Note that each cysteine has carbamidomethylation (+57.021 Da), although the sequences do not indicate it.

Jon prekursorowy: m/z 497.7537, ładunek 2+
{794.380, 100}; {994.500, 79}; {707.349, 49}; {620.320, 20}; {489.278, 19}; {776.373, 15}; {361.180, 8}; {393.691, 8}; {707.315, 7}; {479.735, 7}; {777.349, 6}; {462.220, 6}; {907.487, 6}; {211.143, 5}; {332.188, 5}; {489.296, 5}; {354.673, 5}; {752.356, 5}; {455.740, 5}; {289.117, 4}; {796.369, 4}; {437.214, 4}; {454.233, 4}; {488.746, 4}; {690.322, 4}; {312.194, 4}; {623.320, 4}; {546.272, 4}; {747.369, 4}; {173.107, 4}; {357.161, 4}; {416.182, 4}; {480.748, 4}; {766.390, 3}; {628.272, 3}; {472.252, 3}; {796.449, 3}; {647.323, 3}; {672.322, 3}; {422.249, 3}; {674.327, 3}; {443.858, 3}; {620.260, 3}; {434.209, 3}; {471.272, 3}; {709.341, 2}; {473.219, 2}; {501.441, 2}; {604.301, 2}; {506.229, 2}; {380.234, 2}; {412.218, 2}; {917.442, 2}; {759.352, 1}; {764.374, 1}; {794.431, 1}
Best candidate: SLSSMKGER - 0.99
Matched intensity: 68% | Cleavages seen: 6 of 8 | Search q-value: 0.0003
Marked peaks: 361.18 is y_3 | 434.21 is SSMK internal | 454.23 is y_8++ | 471.27 is y_4-H2O | 472.25 is y_4-NH3 | 488.75 is precursor-H2O++ | 489.28 is y_4 | 506.23 is b_5 | 620.32 is y_5 | 674.33 is b_7-NH3 | 690.32 is y_6-NH3 | 707.35 is y_6 | 776.37 is y_7-H2O | 777.35 is y_7-NH3 | 794.38 is y_7 | 994.50 is precursor

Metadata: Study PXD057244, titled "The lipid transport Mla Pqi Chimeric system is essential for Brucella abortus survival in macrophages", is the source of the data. The sample analysed here came from Brucella abortus. Sample conditions: material: cell lysate; extract: Strep-tag affinity pull-down of MpcA (MagStrep XT beads). Cleaved with trypsin. Acquired on timsTOF Pro.